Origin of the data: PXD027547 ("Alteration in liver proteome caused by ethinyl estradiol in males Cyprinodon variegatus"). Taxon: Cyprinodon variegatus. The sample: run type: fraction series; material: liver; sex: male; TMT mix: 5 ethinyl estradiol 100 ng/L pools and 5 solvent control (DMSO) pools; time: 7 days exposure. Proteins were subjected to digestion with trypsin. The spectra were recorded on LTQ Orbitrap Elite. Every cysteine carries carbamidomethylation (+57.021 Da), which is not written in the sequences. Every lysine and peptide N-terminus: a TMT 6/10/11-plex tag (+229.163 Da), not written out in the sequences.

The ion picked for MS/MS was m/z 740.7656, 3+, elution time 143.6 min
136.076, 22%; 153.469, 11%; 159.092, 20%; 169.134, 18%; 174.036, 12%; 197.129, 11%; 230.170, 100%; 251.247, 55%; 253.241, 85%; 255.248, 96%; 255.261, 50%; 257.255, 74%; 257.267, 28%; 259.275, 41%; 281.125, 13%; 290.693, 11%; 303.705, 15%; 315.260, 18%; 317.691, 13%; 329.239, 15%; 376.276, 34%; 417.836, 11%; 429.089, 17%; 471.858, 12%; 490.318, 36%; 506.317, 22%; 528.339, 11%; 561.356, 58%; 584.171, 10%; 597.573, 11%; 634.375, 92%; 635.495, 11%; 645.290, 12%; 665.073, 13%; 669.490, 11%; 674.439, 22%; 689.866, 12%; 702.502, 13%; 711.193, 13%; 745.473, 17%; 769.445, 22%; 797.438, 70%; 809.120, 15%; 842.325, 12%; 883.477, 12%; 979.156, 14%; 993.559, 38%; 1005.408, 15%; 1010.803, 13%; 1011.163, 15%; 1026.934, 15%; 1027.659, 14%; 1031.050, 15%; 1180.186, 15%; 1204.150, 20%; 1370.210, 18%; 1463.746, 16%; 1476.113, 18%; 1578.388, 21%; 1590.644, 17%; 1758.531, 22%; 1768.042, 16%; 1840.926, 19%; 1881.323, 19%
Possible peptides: {"LYQYPVLGGPSAALANK": "99%"}
Molecular formula: C98[13C]8H168N22[15N]2O27 | Monoisotopic mass: 2219.2720 Da | Precursor mass error: +1.3 ppm | Intensity explained: 34% | Bonds covered: 9 of 16 | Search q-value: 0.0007 | Neutral mass: 2219.275 Da
Peak labels: 230.170: intact tag; 634.375: b3; 797.438: b4; 561.356: y3; 993.559: b6; 490.318: y2; 376.276: y1; 136.076: imm Y; 674.439: y4; 506.317: b2; 769.445: a4; 315.260: a1; 745.473: y5